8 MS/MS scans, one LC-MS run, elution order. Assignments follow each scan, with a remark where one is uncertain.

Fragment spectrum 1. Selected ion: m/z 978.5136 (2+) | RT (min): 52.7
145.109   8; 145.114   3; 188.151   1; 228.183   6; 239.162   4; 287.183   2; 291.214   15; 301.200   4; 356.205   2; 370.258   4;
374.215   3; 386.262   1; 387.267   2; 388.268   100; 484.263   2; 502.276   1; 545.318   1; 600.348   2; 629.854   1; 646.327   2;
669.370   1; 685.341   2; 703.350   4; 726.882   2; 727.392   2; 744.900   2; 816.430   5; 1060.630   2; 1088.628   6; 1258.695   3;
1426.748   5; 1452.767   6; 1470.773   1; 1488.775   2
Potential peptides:
1. [iTRAQ4plex]-AASQGSGLK[iTRAQ4plex]TS[Phospho]PDPK[iTRAQ4plex]	highly likely
2. [iTRAQ4plex]-AASQGSGLK[iTRAQ4plex]T[Phospho]SPDPK[iTRAQ4plex]	less likely
The site of the modification is ambiguous.
Assigned peaks under the best match:
mz,ion
388.268,y2+
291.214,y1+
145.109,cleaved tag
1088.628,b9+
816.430,b8+
703.350,b7+
370.258,y2-H2O+
374.215,b3+
1258.695,b11-H3PO4+
287.183,b2+
1060.630,a9+
484.263,b4-H2O+
356.205,b3-H2O+
685.341,b7-H2O+
600.348,y4+
646.327,b6+
1470.773,b13-H3PO4+
188.151,a1+
502.276,b4+
629.854,b11-H3PO4++
669.370,y5-H3PO4+

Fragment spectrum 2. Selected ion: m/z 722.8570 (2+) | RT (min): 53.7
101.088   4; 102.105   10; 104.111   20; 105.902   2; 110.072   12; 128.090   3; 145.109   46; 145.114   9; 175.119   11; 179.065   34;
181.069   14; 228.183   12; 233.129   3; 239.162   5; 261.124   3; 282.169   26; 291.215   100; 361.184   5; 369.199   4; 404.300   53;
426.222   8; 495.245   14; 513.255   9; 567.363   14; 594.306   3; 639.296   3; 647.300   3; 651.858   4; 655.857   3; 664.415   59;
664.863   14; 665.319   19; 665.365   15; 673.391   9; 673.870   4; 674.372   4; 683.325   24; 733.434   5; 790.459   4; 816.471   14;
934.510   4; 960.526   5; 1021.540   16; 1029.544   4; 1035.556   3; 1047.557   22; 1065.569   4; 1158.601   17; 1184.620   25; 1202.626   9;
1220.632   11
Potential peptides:
1. [iTRAQ4plex]-HSGSTS[Phospho]PYLK[iTRAQ4plex]	almost certain
Assigned peaks:
mz,ion
291.215,y1+
664.415,y4+
404.300,y2+
145.109,cleaved tag
282.169,b1+
683.325,b6-H3PO4+
495.245,b4-H2O+
567.363,y3+
110.072,Imm-H
513.255,b4+
426.222,b3+
733.434,y5-H3PO4+
674.372,parent-H3PO4++ M+1
369.199,b2+
673.870,parent-H3PO4++
1065.569,y9-H3PO4+
233.129,int(PY-CO)
261.124,int(PY)

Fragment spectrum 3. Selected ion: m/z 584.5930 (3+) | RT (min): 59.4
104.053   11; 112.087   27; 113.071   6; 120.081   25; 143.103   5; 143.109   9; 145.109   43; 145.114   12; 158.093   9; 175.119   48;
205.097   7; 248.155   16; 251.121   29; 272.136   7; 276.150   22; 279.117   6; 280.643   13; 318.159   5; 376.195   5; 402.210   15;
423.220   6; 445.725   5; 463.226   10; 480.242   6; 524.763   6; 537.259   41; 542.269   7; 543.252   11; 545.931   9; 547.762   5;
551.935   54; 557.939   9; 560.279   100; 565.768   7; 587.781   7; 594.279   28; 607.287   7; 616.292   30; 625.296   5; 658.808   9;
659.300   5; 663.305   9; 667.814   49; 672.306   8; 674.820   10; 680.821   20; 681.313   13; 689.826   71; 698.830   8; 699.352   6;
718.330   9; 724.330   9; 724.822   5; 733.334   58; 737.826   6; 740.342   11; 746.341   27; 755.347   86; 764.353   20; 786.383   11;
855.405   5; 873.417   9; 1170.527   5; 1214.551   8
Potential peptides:
1. [iTRAQ4plex]-MFGGS[Phospho]GTSSRPSSNR	about even
2. [iTRAQ4plex]-MFGGSGT[Phospho]SSRPSSNR	about even
The site of the modification is ambiguous.
Assigned peaks under the best match:
mz,ion
560.279,y5+
689.826,y14-H3PO4++
551.935,parent-H3PO4+++
175.119,y1+
145.109,cleaved tag
537.259,b4+
616.292,y13-H3PO4++
112.087,Imm-R-NH3
120.081,Imm-F
276.150,b1+
764.353,b7-H3PO4+
248.155,a1+
402.210,y7++
280.643,y5++
104.053,Imm-M
740.342,b14-H3PO4++
543.252,y5-NH3+
786.383,y7-NH3+
463.226,y4+
873.417,y8-NH3+
158.093,y1-NH3+
663.305,b6-H3PO4+
587.781,y12-H3PO4++
205.097,int(FG)
542.269,y5-H2O+
272.136,y2-NH3+
699.352,y6-NH3+
423.220,b2+
524.763,y10++
480.242,b3+
376.195,y3+
547.762,b10-H3PO4++
445.725,y8++

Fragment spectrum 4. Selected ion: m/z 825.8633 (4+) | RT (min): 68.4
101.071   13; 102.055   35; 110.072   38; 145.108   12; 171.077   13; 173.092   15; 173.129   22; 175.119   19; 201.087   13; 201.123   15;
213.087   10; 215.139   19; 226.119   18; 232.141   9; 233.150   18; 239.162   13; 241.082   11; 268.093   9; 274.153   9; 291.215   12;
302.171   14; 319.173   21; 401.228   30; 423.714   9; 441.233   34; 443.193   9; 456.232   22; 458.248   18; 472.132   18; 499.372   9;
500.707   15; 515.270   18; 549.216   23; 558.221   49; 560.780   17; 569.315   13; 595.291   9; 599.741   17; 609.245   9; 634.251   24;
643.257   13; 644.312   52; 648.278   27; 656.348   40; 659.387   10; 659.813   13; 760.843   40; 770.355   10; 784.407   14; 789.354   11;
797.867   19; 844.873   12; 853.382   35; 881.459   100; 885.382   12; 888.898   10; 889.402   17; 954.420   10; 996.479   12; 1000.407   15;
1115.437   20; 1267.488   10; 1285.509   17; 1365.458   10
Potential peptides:
1. [iTRAQ4plex]-EMQDK[iTRAQ4plex]AES[Phospho]ESDGQAEETADPQSLHSGR	highly likely
Assigned peaks:
mz,ion
881.459,y8+
656.348,y6+
760.843,b11-H3PO4++
110.072,Imm-H
853.382,b13-H3PO4++
102.055,Imm-E
441.233,y8++
648.278,b4+
173.129,int(SL-CO)
456.232,y4+
319.173,y3+
175.119,y1+
226.119,int(PQ)
889.402,b14-H3PO4++ M+1
560.780,b7++
201.123,int(SL)
173.092,int(TA)
784.407,y7+
201.087,int(AE)
659.813,b9-H3PO4++
101.071,Imm-Q
569.315,y5+
996.479,y9+
145.108,cleaved tag
789.354,b12-H3PO4++
888.898,b14-H3PO4++
213.087,int(DP)
274.153,b1+
595.291,b8-H3PO4++
232.141,y2+

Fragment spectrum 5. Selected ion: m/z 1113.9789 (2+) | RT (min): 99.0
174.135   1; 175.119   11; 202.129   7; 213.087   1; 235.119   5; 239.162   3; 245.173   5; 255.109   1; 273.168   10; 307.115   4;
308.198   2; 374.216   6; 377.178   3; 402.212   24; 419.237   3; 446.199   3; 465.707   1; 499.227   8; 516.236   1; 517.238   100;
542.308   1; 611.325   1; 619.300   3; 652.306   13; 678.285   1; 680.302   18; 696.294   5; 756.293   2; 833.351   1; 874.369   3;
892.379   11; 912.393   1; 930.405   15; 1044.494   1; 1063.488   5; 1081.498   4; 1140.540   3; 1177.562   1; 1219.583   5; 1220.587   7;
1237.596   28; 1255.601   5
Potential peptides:
1. [iTRAQ4plex]-GAEDYPDPPLPHSYS[Phospho]SDR	more likely than not
2. [iTRAQ4plex]-GAEDYPDPPLPHS[Phospho]YSSDR	less likely
3. [iTRAQ4plex]-GAEDYPDPPLPHSYSS[Phospho]DR	less likely
The site of the modification is ambiguous.
Assigned peaks under the best match:
mz,ion
517.238,b4+
1237.596,y11-H3PO4+
402.212,b3+
680.302,b5+
930.405,y8-H3PO4+
652.306,a5+
892.379,b7+
175.119,y1+
273.168,b2+
499.227,b4-H2O+
202.129,b1+
374.216,a3+
235.119,int(PH)
245.173,a2+
696.294,y6-H3PO4+
619.300,y11-H3PO4++
377.178,y3+
1140.540,y10-H3PO4+
446.199,y4-H3PO4+
874.369,b7-H2O+
308.198,int(PPL)
213.087,int(PD)
174.135,a1+
542.308,int(PPLPH)
833.351,y7-H3PO4+

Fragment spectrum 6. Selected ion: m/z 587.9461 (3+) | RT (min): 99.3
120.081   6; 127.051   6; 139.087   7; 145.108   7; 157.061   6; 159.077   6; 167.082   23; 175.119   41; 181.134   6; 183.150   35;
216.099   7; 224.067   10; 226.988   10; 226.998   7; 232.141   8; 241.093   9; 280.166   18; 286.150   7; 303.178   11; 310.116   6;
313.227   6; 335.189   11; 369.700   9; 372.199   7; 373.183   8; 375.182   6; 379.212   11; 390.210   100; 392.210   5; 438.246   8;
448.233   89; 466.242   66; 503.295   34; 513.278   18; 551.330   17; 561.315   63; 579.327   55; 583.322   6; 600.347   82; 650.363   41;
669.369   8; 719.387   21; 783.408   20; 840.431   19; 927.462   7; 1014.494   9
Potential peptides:
1. [iTRAQ4plex]-SFSLASSGNS[Phospho]PISQR	almost certain
Assigned peaks:
mz,ion
390.210,y3+
448.233,b3-H2O+
600.347,y5+
466.242,b3+
561.315,b4-H2O+
579.327,b4+
175.119,y1+
650.363,b5+
503.295,y4+
719.387,b6-H2O+
783.408,y7-H3PO4+
840.431,y8-H3PO4+
551.330,a4+
379.212,b2+
303.178,y2+
335.189,y6-H3PO4++
1014.494,y10-H3PO4+
232.141,b1+
669.369,y6-H3PO4+
373.183,y3-NH3+
438.246,a3+
927.462,y9-H3PO4+
145.108,cleaved tag
216.099,int(SQ)
372.199,y3-H2O+
286.150,y2-NH3+
583.322,y5-NH3+
159.077,int(AS)
120.081,Imm-F
392.210,y7-H3PO4++

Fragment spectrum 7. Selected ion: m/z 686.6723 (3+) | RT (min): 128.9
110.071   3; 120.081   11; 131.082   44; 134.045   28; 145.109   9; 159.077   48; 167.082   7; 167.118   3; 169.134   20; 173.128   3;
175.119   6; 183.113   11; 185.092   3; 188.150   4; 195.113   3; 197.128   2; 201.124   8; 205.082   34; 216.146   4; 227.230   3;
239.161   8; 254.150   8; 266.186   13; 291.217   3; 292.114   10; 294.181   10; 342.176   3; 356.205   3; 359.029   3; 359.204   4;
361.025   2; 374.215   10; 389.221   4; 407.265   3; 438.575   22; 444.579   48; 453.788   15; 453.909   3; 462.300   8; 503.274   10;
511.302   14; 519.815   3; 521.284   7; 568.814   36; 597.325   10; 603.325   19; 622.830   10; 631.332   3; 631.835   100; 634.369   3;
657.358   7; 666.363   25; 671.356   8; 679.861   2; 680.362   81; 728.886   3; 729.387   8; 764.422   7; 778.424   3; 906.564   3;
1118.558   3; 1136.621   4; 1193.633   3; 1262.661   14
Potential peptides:
1. [iTRAQ4plex]-AASFLK[iTRAQ4plex]DDGS[Phospho]PPVLSAD	almost certain
Assigned peaks:
mz,ion
631.835,b10-H3PO4++
680.362,y7-H2O+
159.077,int(AS)
131.082,int(AS-CO)
568.814,b8++
205.082,y2+
134.045,y1+
169.134,int(PV-CO)
453.788,b6++
1262.661,b10-H3PO4+
511.302,b7++
120.081,Imm-F
183.113,int(LS-H2O)
374.215,b3+
292.114,y3+
294.181,int(PPV)
597.325,b9++
503.274,b4-H2O+
145.109,cleaved tag
201.124,int(LS)
521.284,b4+
188.150,a1+
216.146,b1+
1136.621,b8+
356.205,b3-H2O+
634.369,b5+
167.118,int(PP-CO)
906.564,b6+
728.886,b12-H3PO4++
778.424,b13-H3PO4++
173.128,int(LS-CO)
195.113,int(PP)
407.265,int(PPVL)
1193.633,b9+
197.128,int(PV)

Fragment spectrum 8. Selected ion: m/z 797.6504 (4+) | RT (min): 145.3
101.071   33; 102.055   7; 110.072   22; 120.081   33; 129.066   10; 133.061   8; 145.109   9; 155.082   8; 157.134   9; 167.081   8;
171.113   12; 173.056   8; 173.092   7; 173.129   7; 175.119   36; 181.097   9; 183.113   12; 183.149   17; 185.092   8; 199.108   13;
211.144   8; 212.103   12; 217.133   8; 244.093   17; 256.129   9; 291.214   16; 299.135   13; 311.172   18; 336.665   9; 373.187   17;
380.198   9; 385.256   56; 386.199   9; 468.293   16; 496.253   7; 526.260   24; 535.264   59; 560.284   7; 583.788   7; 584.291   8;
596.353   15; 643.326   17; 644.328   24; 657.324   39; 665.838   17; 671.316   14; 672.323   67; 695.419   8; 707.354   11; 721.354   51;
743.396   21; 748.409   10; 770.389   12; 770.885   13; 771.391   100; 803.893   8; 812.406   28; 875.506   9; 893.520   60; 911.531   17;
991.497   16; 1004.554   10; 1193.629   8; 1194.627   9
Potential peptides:
1. [iTRAQ4plex]-FGGEHVPNSPFQVTALAGDQPTVQT[Phospho]PLR	almost certain
Assigned peaks:
mz,ion
771.391,b6+
672.323,b5+
893.520,y8-H3PO4+
535.264,b4+
385.256,y3+
721.354,b12++
657.324,b11++
175.119,y1+
120.081,Imm-F
101.071,Imm-Q
812.406,b14-H2O++
526.260,b9-H2O++
644.328,a5+
110.072,Imm-H
743.396,a6+
311.172,int(VPN)
244.093,int(DQ)
183.149,int(PL-CO)
373.187,int(PFQ)
991.497,y8+
468.293,y4-H3PO4+
596.353,y5-H3PO4+
671.316,int(PNSPFQ)
770.885,b13++
299.135,int(PNS)
199.108,int(PT)
171.113,int(PT-CO)
212.103,int(PN)
129.066,int(AG)
1194.627,y11-H3PO4+ M+1
386.199,b6++
181.097,int(PT-H2O)
336.665,b5++
145.109,cleaved tag
584.291,b10++ M+1
173.056,int(GD)
185.092,int(SP)
211.144,int(PL)
695.419,y6-H3PO4+
155.082,int(TA-H2O)
1193.629,y11-H3PO4+
167.081,int(SP-H2O)
583.788,b10++
173.092,int(TA)
560.284,y9++
102.055,Imm-E
496.253,y8++

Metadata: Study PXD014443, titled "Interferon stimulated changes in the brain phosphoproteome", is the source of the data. In terms of species, the sample is from Mus musculus. Sample details: material: primary astrocytes; extract: singly phosphorylated peptides; fraction: 2. Protein cleavage by trypsin. The experiment used Q Exactive as its mass spectrometer.